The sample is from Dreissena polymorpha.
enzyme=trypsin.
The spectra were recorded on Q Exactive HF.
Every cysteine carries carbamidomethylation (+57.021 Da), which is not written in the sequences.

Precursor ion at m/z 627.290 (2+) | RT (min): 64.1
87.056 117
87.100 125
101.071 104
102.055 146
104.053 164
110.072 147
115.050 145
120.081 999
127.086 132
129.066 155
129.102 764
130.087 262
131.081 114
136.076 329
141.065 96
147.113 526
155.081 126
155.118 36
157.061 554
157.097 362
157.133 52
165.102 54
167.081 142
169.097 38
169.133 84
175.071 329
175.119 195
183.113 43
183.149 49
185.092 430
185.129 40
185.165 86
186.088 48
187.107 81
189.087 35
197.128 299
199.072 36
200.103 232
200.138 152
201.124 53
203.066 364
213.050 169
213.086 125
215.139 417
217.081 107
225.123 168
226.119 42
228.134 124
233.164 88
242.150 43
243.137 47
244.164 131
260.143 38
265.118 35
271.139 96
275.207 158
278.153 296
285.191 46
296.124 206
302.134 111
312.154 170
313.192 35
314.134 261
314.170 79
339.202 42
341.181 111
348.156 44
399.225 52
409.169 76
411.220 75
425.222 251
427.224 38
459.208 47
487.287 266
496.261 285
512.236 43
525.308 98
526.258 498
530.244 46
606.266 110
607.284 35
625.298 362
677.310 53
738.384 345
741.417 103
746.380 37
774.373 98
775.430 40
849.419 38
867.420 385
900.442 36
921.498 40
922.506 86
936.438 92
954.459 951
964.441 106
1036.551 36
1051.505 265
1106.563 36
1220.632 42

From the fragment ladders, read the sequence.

Precursor record: m/z 627.290 | charge 2+ | neutral mass 1252.565 Da.

In the y series, reading runs from the C-terminus and begins at water plus a proton (19.018):
y1 147.113: +128.095 = K
y2 278.153: +131.040 = M
y3 425.222: +147.069 = F
y4 496.261: +71.039 = A
y5 625.298: +129.037 = E
y6 738.384: +113.086 = L/I
y7 867.420: +129.036 = E
y8 954.459: +87.039 = S
y9 1051.505: +97.046 = P
Step from the last y ion to MH+: 202.07 = maybe A + M, or D + S; order not shown

These singly charged ions give only part of the sequence: [gap 202.07]PSELEAFMK. Read L as L or I.

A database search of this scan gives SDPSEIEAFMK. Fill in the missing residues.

SD accounts for the 202.07 gap (calc. 202.059).
Total: 1252.565 Da calculated, 1252.565 Da from the precursor.

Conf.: 99%
Interpreted peaks:
147.11 → y1
278.15 → y2
425.22 → y3
496.26 → y4
625.30 → y5
738.38 → y6
867.42 → y7
954.46 → y8
1051.51 → y9
526.26 → y9^2
203.07 → b2
129.10 → y1-H2O
130.09 → y1-NH3
260.14 → y2-H2O
607.28 → y5-H2O
849.42 → y7-H2O
936.44 → y8-H2O
175.07 → a2
296.12 → int. PSE-H2O
314.13 → int. PSE
314.17 → int. IEA
348.16 → int. EAF
459.21 → int. SEIE
102.06 → immonium E
104.05 → immonium M
120.08 → immonium F